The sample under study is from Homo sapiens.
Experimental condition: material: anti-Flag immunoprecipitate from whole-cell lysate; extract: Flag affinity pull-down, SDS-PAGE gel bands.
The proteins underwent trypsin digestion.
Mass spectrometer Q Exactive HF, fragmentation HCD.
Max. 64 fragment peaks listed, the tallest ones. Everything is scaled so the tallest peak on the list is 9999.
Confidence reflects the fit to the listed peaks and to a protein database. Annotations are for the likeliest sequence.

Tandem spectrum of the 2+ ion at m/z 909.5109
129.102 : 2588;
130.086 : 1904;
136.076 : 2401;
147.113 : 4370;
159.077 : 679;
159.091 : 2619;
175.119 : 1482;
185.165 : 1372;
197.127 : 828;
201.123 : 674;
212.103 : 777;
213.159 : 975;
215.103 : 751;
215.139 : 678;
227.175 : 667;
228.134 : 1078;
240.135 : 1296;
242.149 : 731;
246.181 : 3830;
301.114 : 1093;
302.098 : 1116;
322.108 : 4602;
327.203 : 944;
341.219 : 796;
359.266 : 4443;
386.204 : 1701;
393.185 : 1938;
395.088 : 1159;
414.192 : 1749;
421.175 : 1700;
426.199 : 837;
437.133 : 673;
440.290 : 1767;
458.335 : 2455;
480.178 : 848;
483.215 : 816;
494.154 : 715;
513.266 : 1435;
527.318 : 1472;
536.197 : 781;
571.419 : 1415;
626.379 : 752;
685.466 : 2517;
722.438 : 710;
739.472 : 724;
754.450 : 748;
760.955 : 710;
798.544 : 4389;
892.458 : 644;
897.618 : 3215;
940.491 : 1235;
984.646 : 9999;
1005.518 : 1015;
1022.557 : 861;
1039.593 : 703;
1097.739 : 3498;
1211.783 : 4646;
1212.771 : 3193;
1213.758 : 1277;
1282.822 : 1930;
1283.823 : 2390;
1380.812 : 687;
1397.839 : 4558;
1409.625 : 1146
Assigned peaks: 129.10 y1-H2O | 130.09 y1-NH3 | 147.11 y1 | 185.17 IV-CO internal | 201.12 LS internal | 213.16 IV internal | 215.10 VD internal | 228.13 NL internal | 246.18 y2 | 301.11 DAN internal | 322.11 b3 | 327.20 VLN internal | 341.22 LNL internal | 359.27 y3 | 386.20 ANLS internal | 421.18 b4 | 440.29 VLNL internal | 458.34 y4 | 536.20 b5 | 571.42 y5 | 685.47 y6 | 798.54 y7 | 897.62 y8 | 984.65 y9 | 1097.74 y10 | 1211.78 y11 | 1282.82 y12 | 1283.82 y12 isotope | 1380.81 y13-NH3 | 1397.84 y13
Peptide: GC[Trioxidation]IVDANLSVLNLVIVK
Confidence: 85%
Modified residues: trioxidation on C2
Elemental formula: C79H140N20O26S
Matched intensity: 67%
Bond coverage: 14 of 16
Source protein: Small ribosomal subunit protein eS6 (RPS6, P62753)
Residues: 99-115
Taxon: Homo sapiens
Observed mass: 1817.007 Da